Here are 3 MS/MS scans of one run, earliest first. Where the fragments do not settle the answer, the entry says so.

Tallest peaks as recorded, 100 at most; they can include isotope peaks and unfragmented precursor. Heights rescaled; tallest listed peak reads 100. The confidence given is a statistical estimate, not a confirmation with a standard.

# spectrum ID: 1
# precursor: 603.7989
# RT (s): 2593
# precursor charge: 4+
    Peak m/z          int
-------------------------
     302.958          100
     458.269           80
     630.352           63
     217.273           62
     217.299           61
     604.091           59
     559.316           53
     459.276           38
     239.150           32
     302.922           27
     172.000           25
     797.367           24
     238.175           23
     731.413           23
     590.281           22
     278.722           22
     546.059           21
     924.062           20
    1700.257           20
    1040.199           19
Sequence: QKEAGLSQSHDDLSNATATPSVR (possible, 60%)
Neutral mass: 2411.166 Da
Peak assignments: y(4) 458.269; y(5) 559.316; y(6) 630.352; y(7) 731.413; b(2)-H2O 239.150; b(15)-NH3²⁺ 797.367; y(4) 13C 459.276

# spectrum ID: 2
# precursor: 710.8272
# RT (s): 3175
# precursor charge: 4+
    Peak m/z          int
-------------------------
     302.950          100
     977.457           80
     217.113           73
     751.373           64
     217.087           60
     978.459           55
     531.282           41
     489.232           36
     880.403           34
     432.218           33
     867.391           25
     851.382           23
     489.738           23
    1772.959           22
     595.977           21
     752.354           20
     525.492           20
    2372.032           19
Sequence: YPDHMKQHDFFKSAMPEGYVQER (possible, 60%)
Neutral mass: 2839.280 Da
Peak assignments: y(3) 432.218; y(4) 531.282; y(6) 751.373; y(7) 880.403; y(8) 977.457; y(8)²⁺ 489.232; y(8) 13C 978.459

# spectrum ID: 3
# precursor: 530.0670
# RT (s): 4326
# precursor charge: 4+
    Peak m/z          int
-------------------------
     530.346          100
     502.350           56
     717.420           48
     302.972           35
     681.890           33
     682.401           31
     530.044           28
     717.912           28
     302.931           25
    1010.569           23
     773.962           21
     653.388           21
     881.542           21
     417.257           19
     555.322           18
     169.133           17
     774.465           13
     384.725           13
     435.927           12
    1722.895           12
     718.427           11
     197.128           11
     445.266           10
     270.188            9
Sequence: GVLSTLIAGPVVEISHQLRK (probable, 90%)
Modified residues: none
Formula: C95H165N27O27
Mass error: +1.0 ppm
Bonds covered: 8 of 19
Protein: Condensin-2 complex subunit G2 (NCAPG2, Q86XI2)
Location: 1006-1025
Species: Homo sapiens
Neutral mass: 2116.239 Da
Peak assignments: y(6)²⁺ 384.725; y(7) 881.542; y(8) 1010.569; y(9)²⁺ 555.322; y(11)²⁺ 653.388; y(11)³⁺ 435.927; y(12)²⁺ 681.890; y(13)²⁺ 717.420; y(14)²⁺ 773.962; PV-CO internal 169.133; PV internal 197.128; y(14)²⁺ 13C 774.465

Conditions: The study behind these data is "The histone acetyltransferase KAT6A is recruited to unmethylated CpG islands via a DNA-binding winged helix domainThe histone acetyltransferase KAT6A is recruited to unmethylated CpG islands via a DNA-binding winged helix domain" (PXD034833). The sample was taken from Homo sapiens. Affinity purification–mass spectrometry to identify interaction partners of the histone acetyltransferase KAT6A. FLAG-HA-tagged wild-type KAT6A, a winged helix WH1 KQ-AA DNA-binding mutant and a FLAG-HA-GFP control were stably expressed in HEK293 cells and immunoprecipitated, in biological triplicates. Recorded for this sample: strain: HEK293; material: cells; extract: FLAG immunoprecipitation. Digestion protease: trypsin. The instrument in this experiment was Q Exactive HF; ions were fragmented by HCD.